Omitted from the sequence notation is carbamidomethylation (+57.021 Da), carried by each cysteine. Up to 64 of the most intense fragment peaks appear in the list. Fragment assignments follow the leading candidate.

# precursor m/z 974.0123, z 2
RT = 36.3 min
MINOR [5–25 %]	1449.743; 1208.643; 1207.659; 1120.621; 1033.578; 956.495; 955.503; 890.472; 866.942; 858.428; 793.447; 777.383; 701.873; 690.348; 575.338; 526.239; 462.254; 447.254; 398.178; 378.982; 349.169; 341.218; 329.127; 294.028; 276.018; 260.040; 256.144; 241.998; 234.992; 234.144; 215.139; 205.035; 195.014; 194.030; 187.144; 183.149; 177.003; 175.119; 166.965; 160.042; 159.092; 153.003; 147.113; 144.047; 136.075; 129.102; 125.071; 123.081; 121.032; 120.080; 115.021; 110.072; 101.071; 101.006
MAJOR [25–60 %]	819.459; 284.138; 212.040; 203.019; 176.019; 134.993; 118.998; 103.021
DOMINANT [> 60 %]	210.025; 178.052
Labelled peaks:
mz,ion
147.113,y1 +K
234.144,y2 +S
349.169,y3 +D
462.254,y4 +L
575.338,y5 +L
819.459,y7 +PF
1033.578,y9 +TL
1120.621,y10 +S
1207.659,y11 +S
1449.743,y13 +NQ
866.942,y15++ +PW
215.139,b2 +TL
129.102,y1-H2O
858.428,y15-NH3++
187.144,a2
101.071,Imm-Q
120.080,Imm-F
159.092,Imm-W
Hits: {"TLPWNQSSTLPFLLDSK": "very strong"}
Modifications: none
Formula: C90H139N21O27
Calculated monoisotopic mass: 1946.0149 Da
Explained intensity: 20%
Protein match: Caspase recruitment domain-containing protein 10 (Card10, P58660)
Protein positions: 661-677
Measured neutral mass: 1946.010 Da
Stretches of unproven order: T1-L2, P3-W4, N5-Q6, T9-L10, P11-F12

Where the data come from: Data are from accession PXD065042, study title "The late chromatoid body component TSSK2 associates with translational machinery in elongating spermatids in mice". This sample is of Mus musculus origin. Conditions of this sample: strain: C57BL/6; material: testis lysate; treatment: anti-TSSK2 immunoprecipitation; extract: co-immunoprecipitation on Protein G beads. Proteolytic enzyme: trypsin. Fragment spectra were generated by HCD and measured on Q Exactive HF.